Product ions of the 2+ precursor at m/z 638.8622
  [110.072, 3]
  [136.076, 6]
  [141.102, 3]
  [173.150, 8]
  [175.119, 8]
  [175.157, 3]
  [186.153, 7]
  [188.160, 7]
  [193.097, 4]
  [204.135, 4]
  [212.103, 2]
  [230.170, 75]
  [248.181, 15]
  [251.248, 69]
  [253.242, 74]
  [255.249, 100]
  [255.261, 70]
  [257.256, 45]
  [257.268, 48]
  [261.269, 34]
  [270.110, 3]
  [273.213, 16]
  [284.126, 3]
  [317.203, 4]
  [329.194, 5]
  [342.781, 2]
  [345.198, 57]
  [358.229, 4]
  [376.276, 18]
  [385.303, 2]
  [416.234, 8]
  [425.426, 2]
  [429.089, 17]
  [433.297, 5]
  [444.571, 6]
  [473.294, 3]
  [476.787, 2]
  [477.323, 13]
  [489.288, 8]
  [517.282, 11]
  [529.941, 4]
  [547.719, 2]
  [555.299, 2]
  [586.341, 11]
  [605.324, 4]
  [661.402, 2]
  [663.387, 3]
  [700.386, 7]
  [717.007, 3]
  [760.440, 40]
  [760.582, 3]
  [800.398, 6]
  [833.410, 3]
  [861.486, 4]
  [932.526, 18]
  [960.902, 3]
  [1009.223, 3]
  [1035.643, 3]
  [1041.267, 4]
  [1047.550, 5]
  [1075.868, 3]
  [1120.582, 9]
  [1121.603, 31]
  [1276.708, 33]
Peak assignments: y1 = 376.276, y2 = 477.323, y4 = 663.387, y5 = 760.440, y6 = 861.486, y7 = 932.526, b1 = 345.198, b2 = 416.234, b3 = 517.282, b6 = 800.398, a1 = 317.203, a3 = 489.288, parent = 1276.708, whole tag = 230.170
Leading candidate: (tmt)-N(deam)ATPGETK(tmt)
Confidence: confident, 99%
Other contenders: none
PTMs: a TMT 6/10/11-plex tag on the N-terminus, deamidation on N1 and a TMT 6/10/11-plex tag on K8
Elemental formula: C49[13C]8H95N11[15N]2O19
Calculated monoisotopic mass: 1275.7076 Da
Precursor error: +1.7 ppm
Matched intensity: 30%
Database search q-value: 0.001
Organism: Cyprinodon variegatus
Precursor neutral mass: 1275.710 Da

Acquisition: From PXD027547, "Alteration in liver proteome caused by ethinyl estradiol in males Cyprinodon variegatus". The sample originates from Cyprinodon variegatus. The study asks how the synthetic estrogen ethinyl estradiol changes the liver proteome of adult male sheepshead minnow. Fish were exposed to 100 ng/L ethinyl estradiol or a DMSO solvent control for 7 days. Five pools per treatment, each of three fish, were labelled in one TMT10-plex set and split into 8 fractions. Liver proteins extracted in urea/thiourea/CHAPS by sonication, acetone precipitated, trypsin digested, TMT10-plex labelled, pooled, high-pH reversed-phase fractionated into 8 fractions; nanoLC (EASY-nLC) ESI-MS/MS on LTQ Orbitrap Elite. Sample details: run type: fraction series; material: liver; sex: male; TMT mix: 5 ethinyl estradiol 100 ng/L pools and 5 solvent control (DMSO) pools; time: 7 days exposure. For digestion, trypsin was used. Analysis was carried out on LTQ Orbitrap Elite.